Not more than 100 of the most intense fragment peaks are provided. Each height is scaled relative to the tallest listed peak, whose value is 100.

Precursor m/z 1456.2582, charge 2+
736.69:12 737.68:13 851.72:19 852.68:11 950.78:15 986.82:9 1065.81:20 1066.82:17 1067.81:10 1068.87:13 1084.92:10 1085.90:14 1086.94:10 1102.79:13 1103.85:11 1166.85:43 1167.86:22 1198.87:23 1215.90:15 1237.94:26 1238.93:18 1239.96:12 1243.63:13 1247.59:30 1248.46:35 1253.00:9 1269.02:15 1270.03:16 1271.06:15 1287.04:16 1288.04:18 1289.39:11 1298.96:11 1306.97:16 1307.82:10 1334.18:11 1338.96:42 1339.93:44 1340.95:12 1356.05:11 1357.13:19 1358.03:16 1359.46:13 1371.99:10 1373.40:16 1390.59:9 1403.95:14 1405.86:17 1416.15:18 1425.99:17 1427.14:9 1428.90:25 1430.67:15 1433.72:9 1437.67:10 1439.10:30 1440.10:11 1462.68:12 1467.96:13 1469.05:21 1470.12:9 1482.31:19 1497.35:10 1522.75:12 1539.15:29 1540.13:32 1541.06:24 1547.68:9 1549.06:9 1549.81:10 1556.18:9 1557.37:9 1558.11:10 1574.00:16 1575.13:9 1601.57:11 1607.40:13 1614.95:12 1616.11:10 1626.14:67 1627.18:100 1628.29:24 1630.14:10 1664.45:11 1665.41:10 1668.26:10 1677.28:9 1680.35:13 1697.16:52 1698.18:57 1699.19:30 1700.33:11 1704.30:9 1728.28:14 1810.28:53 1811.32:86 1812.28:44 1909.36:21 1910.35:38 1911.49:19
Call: SLNIFNSNLVLASAETATDVDYATILR
Confidence: 0.99
Mods: none
Chemical formula: C128H207N33O44
Calculated mass: 2910.4975 Da
Error: +1.5 ppm
Matched intensity: 41%
Bond coverage: 14 of 26
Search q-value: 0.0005
Protein match: Peptidase M1 leukotriene A4 hydrolase/aminopeptidase C-terminal domain-containing protein (SELMODRAFT_440241, D8RAE7)
Protein positions: 372-398
Precursor neutral mass: 2910.502 Da
Order not shown by the fragments: S1-S7, N8-L9, Y22-R27
Peak identities: y6+ 736.69 | y7+ 851.72 | y7+ isotope 852.68 | y8+ 950.78 | b9-NH3+ 986.82 | y9+ 1065.81 | y9+ isotope 1066.82 | y20++ 1068.87 | b10-H2O+ 1084.92 | b10-NH3+ 1085.90 | b10-NH3+ isotope 1086.94 | b10+ 1102.79 | b10+ isotope 1103.85 | y10+ 1166.85 | y10+ isotope 1167.86 | b11-NH3+ 1198.87 | b11+ 1215.90 | y11+ 1237.94 | y11+ isotope 1238.93 | b12-H2O+ 1269.02 | b12-NH3+ 1270.03 | b12-NH3+ isotope 1271.06 | b12+ 1287.04 | y12+ 1338.96 | b13-H2O+ 1356.05 | y13+ 1467.96 | y14+ 1539.15 | y14+ isotope 1540.13 | b15-H2O+ 1556.18 | b15-H2O+ isotope 1557.37 | y15+ 1626.14 | y16+ 1697.16 | y16+ isotope 1698.18 | b17-H2O+ 1728.28 | y17+ 1810.28 | y18+ 1909.36

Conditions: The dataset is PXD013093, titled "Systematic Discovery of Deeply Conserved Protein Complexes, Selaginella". The sample was sourced from Selaginella moellendorffii. Sample details: run type: fraction series; material: green tissue; extract: native protein extract, size exclusion chromatography; fraction: SEC fraction 23. Protein digestion was performed with trypsin. Acquisition was done on Orbitrap Fusion Lumos. Fragments were measured at unit resolution, so match them within 0.5 m/z.